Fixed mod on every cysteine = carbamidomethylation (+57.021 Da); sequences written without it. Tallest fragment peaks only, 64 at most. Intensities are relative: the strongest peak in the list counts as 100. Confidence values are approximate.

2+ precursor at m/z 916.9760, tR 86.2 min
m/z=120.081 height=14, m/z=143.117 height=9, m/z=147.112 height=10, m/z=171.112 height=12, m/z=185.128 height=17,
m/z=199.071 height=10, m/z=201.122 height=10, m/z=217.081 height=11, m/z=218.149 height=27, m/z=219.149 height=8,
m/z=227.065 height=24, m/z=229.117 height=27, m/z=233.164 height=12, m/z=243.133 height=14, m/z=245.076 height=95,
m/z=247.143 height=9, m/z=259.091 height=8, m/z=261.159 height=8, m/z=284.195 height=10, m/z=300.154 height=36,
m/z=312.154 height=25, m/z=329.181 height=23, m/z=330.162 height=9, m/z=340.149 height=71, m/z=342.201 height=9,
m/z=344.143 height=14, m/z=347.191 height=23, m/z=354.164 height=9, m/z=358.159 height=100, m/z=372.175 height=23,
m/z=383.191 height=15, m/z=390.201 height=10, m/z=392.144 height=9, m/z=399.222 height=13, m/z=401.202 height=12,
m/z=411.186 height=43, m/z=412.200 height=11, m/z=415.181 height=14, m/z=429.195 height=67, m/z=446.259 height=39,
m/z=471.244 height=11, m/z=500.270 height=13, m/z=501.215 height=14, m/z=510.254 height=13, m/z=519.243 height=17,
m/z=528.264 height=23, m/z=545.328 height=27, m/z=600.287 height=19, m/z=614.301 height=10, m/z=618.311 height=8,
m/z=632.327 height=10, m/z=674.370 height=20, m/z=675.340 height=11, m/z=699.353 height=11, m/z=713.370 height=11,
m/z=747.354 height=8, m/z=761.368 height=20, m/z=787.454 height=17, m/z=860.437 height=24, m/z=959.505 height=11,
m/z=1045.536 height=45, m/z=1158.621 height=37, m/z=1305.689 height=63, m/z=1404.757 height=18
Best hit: EDLAVFIEELEVVEAK
Est. probability: 99%
Close rivals: none
Modifications: none; Theoretical neutral mass: 1831.9455 Da; Precursor mass error: -4.4 ppm; Cleavages seen: 13 of 15; Species: Mus musculus; Precursor neutral mass: 1831.937 Da; Residues the ladder does not order: E1-D2
Fragment assignments:
Imm-F	120.081
AV-CO internal	143.117
y(1)	147.112
AV internal	171.112
LA internal	185.128
y(2)-NH3	201.122
a(2)	217.081
y(2)	218.149
VF-CO internal	219.149
b(2)-H2O	227.065
DL internal	229.117
FI-CO internal	233.164
IE internal	243.133
b(2)	245.076
VF internal	247.143
EE internal	259.091
FI internal	261.159
LAV internal	284.195
DLA internal	300.154
y(3)-H2O	329.181
a(3)	330.162
b(3)-H2O	340.149
LEV internal	342.201
y(3)	347.191
IEE-H2O internal	354.164
b(3)	358.159
IEE internal	372.175
FIE internal	390.201
DLAV internal	399.222
a(4)	401.202
b(4)-H2O	411.186
b(4)	429.195
y(4)	446.259
ELEV internal	471.244
a(5)	500.270
EELE internal	501.215
b(5)-H2O	510.254
FIEE internal	519.243
b(5)	528.264
y(5)	545.328
y(6)	674.370
y(7)	787.454
y(9)	1045.536
y(10)	1158.621
y(11)	1305.689
y(12)	1404.757

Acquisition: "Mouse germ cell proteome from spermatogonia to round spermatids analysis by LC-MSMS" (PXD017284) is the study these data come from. The sample is from Mus musculus. Conditions of this sample: material: male germ cells; fraction: fraction 1. Digestion: trypsin. The instrument in this experiment was Q Exactive HF; ions were fragmented by HCD.